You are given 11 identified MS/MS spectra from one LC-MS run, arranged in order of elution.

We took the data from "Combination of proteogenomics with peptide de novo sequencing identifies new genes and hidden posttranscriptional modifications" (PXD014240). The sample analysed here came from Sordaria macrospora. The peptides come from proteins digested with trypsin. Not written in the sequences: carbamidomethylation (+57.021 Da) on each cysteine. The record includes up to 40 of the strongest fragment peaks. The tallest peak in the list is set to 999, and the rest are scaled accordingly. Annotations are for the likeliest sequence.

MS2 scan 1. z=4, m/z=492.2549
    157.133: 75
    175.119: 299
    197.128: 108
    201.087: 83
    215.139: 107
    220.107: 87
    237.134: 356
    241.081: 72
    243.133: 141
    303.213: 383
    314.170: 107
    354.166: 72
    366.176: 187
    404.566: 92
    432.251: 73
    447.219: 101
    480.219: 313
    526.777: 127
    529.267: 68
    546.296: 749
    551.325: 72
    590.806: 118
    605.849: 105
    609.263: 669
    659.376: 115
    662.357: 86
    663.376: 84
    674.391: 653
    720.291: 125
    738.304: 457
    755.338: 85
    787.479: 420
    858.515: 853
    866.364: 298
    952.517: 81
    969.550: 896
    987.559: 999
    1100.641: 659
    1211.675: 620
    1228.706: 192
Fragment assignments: y1 +R at 175.119, y2 +K at 303.213, y3 +E at 432.251, y4 +N at 546.296, y5 +K at 674.391, y6 +L at 787.479, y7 +A at 858.515, y8 +E at 987.559, y9 +I at 1100.641, y10 +Q at 1228.706, b2 +VH at 237.134, b3 +E at 366.176, b4 +N at 480.219, b5 +E at 609.263, b6 +E at 738.304, b7 +Q at 866.364, y4-NH3 at 529.267, y8-H2O at 969.550, y10-NH3 at 1211.675, y10-H2O 2+ at 605.849, b6-H2O at 720.291, int. EA at 201.087, int. IE-CO at 215.139, int. IE at 243.133, int. IEA at 314.170
Leading candidate: VHENEEQIEALKNEKR
Conf.: 99%
Next best: none
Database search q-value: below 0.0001 | From protein: M protein, serotype 2.1 (SMACR_05516, A0A8S8ZTS9) | Protein's organism: Sordaria macrospora

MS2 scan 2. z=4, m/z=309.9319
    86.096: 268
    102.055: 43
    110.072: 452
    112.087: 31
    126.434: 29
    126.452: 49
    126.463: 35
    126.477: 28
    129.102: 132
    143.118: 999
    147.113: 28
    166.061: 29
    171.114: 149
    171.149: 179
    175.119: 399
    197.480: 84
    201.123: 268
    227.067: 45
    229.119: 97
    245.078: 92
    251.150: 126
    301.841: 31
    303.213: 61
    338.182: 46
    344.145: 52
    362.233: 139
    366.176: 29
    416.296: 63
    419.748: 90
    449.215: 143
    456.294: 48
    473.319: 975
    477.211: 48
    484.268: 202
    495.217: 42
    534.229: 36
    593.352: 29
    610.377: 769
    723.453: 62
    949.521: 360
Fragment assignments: y1 +R at 175.119, y2 +K at 303.213, y3 +L at 416.296, y4 +G at 473.319, y5 +H at 610.377, y6 2+ +L at 362.233, y7 2+ +D at 419.748, y8 2+ +E at 484.268, b2 +AV at 171.114, y4-NH3 at 456.294, y5-NH3 at 593.352, y8-H2O at 949.521, a2 at 143.118, int. VE-CO at 201.123, int. ED-H2O at 227.067, int. VE at 229.119, int. ED at 245.078, int. LH at 251.150, int. VED at 344.145, int. DLH at 366.176, int. EDLH at 495.217, imm(L/I) at 86.096, imm(E) at 102.055, imm(H) at 110.072, imm(R-NH3) at 112.087
Leading candidate: AVVEDLHGLKR
Conf.: 99%
Next best: none
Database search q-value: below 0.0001 | From protein: BRO1 domain-containing protein (SMACR_07501, A0A8S8ZFF9) | Protein's organism: Sordaria macrospora

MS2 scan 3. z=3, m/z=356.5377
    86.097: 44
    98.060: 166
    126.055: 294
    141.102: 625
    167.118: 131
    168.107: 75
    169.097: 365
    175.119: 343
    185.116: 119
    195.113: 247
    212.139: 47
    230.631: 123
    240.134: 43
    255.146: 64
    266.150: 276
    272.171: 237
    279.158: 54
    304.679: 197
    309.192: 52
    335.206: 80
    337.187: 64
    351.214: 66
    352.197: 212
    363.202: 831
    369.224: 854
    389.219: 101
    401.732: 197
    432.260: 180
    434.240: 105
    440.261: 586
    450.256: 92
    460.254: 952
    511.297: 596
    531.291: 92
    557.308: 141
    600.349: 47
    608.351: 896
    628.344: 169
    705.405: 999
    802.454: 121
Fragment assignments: y1 +R at 175.119, y2 +P at 272.171, y3 +P at 369.224, y3 2+ at 185.116, y4 +A at 440.261, y5 +A at 511.297, y6 +P at 608.351, y6 2+ at 304.679, y7 +P at 705.405, y8 +P at 802.454, y8 2+ at 401.732, y9 2+ +P at 450.256, b2 +AP at 169.097, b3 +P at 266.150, b4 +P at 363.202, b5 +P at 460.254, b6 +P at 557.308, b7 +A at 628.344, y2-NH3 at 255.146, y3-H2O at 351.214, y3-NH3 at 352.197, a2 at 141.102, a4 at 335.206, a5 at 432.260, a7 at 600.349, int. PP-CO at 167.118, int. PP at 195.113, int. PAA at 240.134, int. PPAA at 337.187, int. PPPP at 389.219, int. PPPAA at 434.240, int. PPPPAA at 531.291
Leading candidate: APPPPPAAPPR
Conf.: 98%
Next best: none
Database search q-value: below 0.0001 | From protein: SH3 domain-containing protein (SMACR_07376, A0A8S8ZRZ9) | Protein's organism: Sordaria macrospora

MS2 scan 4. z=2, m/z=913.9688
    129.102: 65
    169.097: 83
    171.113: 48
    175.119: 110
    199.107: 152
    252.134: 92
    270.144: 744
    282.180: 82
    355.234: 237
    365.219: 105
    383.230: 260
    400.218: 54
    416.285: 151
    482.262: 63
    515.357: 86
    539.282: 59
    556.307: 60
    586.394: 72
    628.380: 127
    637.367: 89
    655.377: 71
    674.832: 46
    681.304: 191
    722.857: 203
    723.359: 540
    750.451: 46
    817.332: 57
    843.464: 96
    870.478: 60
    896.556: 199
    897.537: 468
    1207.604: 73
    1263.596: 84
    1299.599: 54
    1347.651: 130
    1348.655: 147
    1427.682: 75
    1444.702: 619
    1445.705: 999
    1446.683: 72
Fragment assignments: y6 at 628.380, y8 +NT at 843.464, y12 at 1347.651, y13 +P at 1444.702, y13 2+ at 722.857, b2 +TP at 199.107, b3 +A at 270.144, b4 +L at 383.230, y1-H2O at 129.102, y13-NH3 at 1427.682, b3-H2O at 252.134, b4-H2O at 365.219, a2 at 171.113, a4 at 355.234, int. PAL at 282.180, y12 iso1 at 1348.655, y13 iso1 at 1445.705
Leading candidate: TPALPPYEDNTPAGQKK
Conf.: 90%
Next best: none
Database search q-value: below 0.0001 | From protein: Valine--tRNA ligase, mitochondrial (SMACR_05409, A0A8S8ZMW2) | Protein's organism: Sordaria macrospora

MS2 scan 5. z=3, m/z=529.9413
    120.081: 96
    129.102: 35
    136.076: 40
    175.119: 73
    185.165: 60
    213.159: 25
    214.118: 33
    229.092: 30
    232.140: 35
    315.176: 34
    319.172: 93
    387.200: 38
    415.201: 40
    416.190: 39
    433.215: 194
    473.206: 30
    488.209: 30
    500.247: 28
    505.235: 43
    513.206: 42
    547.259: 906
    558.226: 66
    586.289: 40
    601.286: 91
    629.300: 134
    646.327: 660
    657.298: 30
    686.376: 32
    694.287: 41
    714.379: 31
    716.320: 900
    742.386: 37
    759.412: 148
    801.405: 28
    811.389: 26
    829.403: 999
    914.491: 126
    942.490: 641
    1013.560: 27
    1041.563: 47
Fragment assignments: y1 +R at 175.119, y2 +G at 232.140, y3 +S at 319.172, y4 +N at 433.215, y5 +N at 547.259, y6 +V at 646.327, y7 +L at 759.412, y12 2+ at 686.376, b4 at 488.209, b5 +L at 601.286, b6 +D at 716.320, b7 +I at 829.403, b7 2+ at 415.201, b8 +L at 942.490, b9 +V at 1041.563, y4-NH3 at 416.190, y6-NH3 at 629.300, y7-NH3 at 742.386, b7-H2O at 811.389, a7 at 801.405, a8 at 914.491, a9 at 1013.560, int. LV-CO at 185.165, int. LV at 213.159, int. VN at 214.118, int. NN at 229.092, int. DRLD at 500.247
Leading candidate: DTDRLDILVNNSGR
Conf.: 99%
Next best: none
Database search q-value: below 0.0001 | From protein: Uncharacterized protein (SMACR_09428, A0A8S8ZM01) | Protein's organism: Sordaria macrospora

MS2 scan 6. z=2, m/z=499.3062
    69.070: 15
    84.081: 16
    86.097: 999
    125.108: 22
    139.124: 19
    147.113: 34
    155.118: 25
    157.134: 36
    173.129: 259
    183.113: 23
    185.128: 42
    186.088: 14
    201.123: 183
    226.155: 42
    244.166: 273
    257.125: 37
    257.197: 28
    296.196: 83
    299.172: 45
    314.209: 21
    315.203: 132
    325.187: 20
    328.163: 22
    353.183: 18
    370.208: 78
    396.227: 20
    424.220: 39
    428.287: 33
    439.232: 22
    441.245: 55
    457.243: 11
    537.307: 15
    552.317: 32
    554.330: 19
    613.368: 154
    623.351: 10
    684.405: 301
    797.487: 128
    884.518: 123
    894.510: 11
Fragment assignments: y1 +K at 147.113, y2 +P at 244.166, y3 +A at 315.203, y4 +L at 428.287, y6 +NA at 613.368, y7 +A at 684.405, y8 +I at 797.487, y9 +S at 884.518, b2 +LS at 201.123, b3 +I at 314.209, y2-H2O at 226.155, b2-H2O at 183.113, b3-H2O at 296.196, b6-H2O at 552.317, a2 at 173.129, int. IA-CO at 157.134, int. IA at 185.128, int. AN at 186.088, int. ANA at 257.125, int. IAN at 299.172, int. IANA at 370.208, imm(K-NH3) at 84.081, imm(L/I) at 86.097
Leading candidate: LSIANALAPK
Conf.: 99%
Next best: none
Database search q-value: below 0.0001 | From protein: Signal recognition particle subunit SRP68 (SMACR_03780, A0A8S8ZIS4) | Protein's organism: Sordaria macrospora

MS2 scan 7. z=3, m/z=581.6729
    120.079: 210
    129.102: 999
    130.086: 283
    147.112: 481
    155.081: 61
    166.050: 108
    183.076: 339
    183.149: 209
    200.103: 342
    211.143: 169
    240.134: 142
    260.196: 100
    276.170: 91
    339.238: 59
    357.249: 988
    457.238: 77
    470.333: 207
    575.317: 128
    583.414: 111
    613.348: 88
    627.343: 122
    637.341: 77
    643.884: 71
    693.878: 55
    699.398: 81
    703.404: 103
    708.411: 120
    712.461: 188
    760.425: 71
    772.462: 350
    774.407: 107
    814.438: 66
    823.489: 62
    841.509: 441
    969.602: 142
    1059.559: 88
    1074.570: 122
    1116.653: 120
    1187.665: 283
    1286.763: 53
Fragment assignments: y1 +K at 147.112, y2 +L at 260.196, y3 +P at 357.249, y4 +L at 470.333, y5 +I at 583.414, y6 +E at 712.461, y7 +E at 841.509, y8 +K at 969.602, y9 +F at 1116.653, y11 +GL at 1286.763, y11 2+ at 643.884, y12 2+ +E at 708.411, y13 2+ +K at 772.462, b2 +AQ at 200.103, b4 +KE at 457.238, b6 +GL at 627.343, b7 +F at 774.407, b11 2+ at 637.341, b12 2+ +L at 693.878, y1-H2O at 129.102, y1-NH3 at 130.086, y3-H2O at 339.238, y7-H2O at 823.489, y12-H2O 2+ at 699.398, b2-NH3 at 183.076, int. LP-CO at 183.149, int. LP at 211.143, int. FK at 276.170, imm(F) at 120.079
Leading candidate: AQKEGLFKEEILPLK
Conf.: 99%
Next best: none
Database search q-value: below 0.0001 | From protein: acetyl-CoA C-acyltransferase (SMACR_03432, A0A8S8ZM99) | Protein's organism: Sordaria macrospora

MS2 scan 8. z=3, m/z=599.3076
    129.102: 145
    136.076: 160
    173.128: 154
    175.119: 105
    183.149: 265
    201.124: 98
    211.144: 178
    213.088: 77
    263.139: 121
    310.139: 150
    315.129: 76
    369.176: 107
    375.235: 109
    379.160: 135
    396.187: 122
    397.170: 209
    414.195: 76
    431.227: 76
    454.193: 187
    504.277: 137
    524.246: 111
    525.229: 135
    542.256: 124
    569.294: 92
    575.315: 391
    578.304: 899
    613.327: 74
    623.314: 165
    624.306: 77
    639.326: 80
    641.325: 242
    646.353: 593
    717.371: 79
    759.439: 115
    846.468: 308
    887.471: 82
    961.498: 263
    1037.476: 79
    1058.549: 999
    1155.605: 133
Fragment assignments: y1 +R at 175.119, y3 +SI at 375.235, y4 +E at 504.277, y5 +A at 575.315, y6 +A at 646.353, y7 +L at 759.439, y8 +S at 846.468, y9 +D at 961.498, y10 +P at 1058.549, y11 +P at 1155.605, y11 2+ at 578.304, b3 +QEG at 315.129, b4 +V at 414.195, b6 +GA at 542.256, b7 +V at 641.325, y11-H2O 2+ at 569.294, b4-H2O at 396.187, b4-NH3 at 397.170, b5-NH3 at 454.193, b6-H2O at 524.246, b6-NH3 at 525.229, b7-H2O at 623.314, a7 at 613.327, int. SL-CO at 173.128, int. SL at 201.124, int. PD at 213.088, int. PPD at 310.139
Leading candidate: QEGVGAVPPDSLAAESIR
Conf.: 90%
Next best: none
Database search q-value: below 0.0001 | From protein: Uncharacterized protein (SMACR_06294, A0A8S9A3K9) | Protein's organism: Sordaria macrospora

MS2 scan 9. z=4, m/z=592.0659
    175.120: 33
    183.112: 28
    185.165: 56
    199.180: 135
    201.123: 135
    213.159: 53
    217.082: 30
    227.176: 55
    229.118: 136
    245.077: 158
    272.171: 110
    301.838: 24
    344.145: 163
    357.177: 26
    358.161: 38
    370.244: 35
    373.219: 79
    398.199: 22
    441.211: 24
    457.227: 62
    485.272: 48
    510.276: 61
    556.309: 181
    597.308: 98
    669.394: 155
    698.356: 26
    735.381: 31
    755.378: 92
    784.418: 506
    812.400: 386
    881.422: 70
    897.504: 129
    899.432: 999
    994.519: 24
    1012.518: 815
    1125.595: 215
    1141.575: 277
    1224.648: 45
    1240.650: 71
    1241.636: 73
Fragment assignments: y1 +R at 175.120, y2 +P at 272.171, y3 +T at 373.219, y4 +H at 510.276, y5 +S at 597.308, y6 +T at 698.356, y7 +G at 755.378, y8 +G at 812.400, y9 +S at 899.432, y11 +IL at 1125.595, b4 at 370.244, b5 +D at 485.272, b6 +A at 556.309, b7 +L at 669.394, b8 +D at 784.418, b9 +I at 897.504, b10 +D at 1012.518, b11 +E at 1141.575, b12 +V at 1240.650, y9-H2O at 881.422, y9-H2O 2+ at 441.211, b2-NH3 at 183.112, b10-H2O at 994.519, int. VI-CO at 185.165, int. IL-CO at 199.180, int. LS at 201.123, int. VI at 213.159, int. DE-CO at 217.082, int. IL at 227.176, int. LD at 229.118, int. DE at 245.077, int. DID at 344.145, int. AGLD at 357.177, int. IDE at 358.161, int. LDID at 457.227
Leading candidate: KAGLDALDIDEVILSGGTSHTPR
Conf.: 99%
Next best: none
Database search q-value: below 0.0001 | From protein: Ribosome-associated complex subunit SSZ1 (SMACR_01370, A0A8S8ZW18) | Protein's organism: Sordaria macrospora

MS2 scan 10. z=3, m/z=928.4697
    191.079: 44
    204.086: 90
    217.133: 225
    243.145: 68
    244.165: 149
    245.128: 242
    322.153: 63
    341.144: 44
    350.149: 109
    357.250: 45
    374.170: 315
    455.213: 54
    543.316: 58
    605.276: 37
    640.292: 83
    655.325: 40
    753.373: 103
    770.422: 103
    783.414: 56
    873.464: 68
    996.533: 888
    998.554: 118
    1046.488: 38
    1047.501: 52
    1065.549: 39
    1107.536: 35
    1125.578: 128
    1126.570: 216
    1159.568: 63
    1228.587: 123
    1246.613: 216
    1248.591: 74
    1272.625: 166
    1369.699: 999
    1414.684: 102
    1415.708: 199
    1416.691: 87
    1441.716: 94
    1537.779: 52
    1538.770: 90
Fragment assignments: y2 +PK at 244.165, y3 +L at 357.250, y5 +AD at 543.316, y9 at 996.533, y10 +E at 1125.578, y11 +F at 1272.625, y12 +P at 1369.699, y14 +PA at 1537.779, b2 +YW at 350.149, b8 at 1046.488, b9 +L at 1159.568, b10 +S at 1246.613, b12 +PA at 1414.684, b10-H2O at 1228.587, a2 at 322.153, int. PF-CO at 217.133, int. NK at 243.145, int. PF at 245.128, int. PEN at 341.144, int. PFE at 374.170, int. PIED at 455.213, int. PENIAD at 640.292, int. PIEDLS at 655.325, y14 iso1 at 1538.770
Leading candidate: YWNKPIEDLSPAPFEPENIADLPK
Conf.: 90%
Next best: none
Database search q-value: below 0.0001 | From protein: dynamin GTPase (SMACR_03955, A0A8S9A2F9) | Protein's organism: Sordaria macrospora

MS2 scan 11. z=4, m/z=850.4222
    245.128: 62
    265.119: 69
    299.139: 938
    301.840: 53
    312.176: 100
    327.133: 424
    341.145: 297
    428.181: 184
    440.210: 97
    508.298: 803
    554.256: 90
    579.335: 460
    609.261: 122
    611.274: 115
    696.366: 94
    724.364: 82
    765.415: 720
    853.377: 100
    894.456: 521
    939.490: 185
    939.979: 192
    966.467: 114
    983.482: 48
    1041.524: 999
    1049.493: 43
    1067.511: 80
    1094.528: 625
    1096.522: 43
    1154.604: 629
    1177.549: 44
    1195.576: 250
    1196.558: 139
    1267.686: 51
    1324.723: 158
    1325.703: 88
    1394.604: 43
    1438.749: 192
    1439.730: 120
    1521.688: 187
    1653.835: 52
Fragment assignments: y2 +HR at 312.176, y4 +PV at 508.298, y5 +A at 579.335, y6 +W at 765.415, y7 +E at 894.456, y8 +F at 1041.524, y9 +L at 1154.604, y10 +L at 1267.686, y11 +G at 1324.723, y12 +N at 1438.749, y16 2+ at 939.490, b2 +YY at 327.133, b3 +T at 428.181, b12 at 1521.688, a2 at 299.139, int. PF at 245.128, int. YT at 265.119, int. PQD at 341.145, int. PQDV at 440.210, int. PQDVN at 554.256, int. PQDVNG at 611.274
Leading candidate: YYTPFIQHDDLQPQDVNGLLFEWAPVHR
Conf.: 90%
Next best: none
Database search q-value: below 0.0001 | From protein: Conserved oligomeric Golgi complex subunit 1 (SMACR_06692, A0A8S8ZFS6) | Protein's organism: Sordaria macrospora